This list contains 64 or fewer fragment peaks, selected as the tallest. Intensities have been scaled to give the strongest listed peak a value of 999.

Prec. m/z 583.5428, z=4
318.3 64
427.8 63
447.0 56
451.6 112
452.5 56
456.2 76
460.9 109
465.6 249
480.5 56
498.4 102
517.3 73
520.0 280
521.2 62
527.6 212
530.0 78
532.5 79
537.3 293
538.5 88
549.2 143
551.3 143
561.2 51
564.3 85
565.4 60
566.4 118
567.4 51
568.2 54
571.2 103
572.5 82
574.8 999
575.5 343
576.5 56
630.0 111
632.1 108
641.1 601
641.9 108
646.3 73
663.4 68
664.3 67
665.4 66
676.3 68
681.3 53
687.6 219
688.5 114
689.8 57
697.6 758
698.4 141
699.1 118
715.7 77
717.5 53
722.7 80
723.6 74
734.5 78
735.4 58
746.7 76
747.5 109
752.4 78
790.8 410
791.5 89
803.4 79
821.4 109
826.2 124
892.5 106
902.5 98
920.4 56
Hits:
1) EGHEEVASVLLEHGASHSLTTK: 90%
Elemental formula: C99H159N29O36
Calculated monoisotopic mass: 2330.1503 Da
Backbone bonds with an ion: 7 of 21
Residues whose order the peaks leave open: E1-V6, L11-E12, H13-H17, S18-K22
Ions assigned: y13³⁺ (465.6), y14³⁺ (498.4), y10²⁺ (520.0), y15³⁺ (527.6), y5 (549.2), b5-H2O (564.3), y11-H2O²⁺ (575.5), y12²⁺ (641.1), b6 (681.3), y13²⁺ (697.6), b7 (752.4), y15²⁺ (790.8), b8-H2O (821.4), y16²⁺ (826.2), b9-H2O (920.4)

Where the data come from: This one is from Magallana gigas. Sample details: material: gill mitochondria; extract: phosphoprotein-enriched mitochondrial proteins. Digestion was done with trypsin. Fragment masses are of low resolution, good to about 0.5 m/z.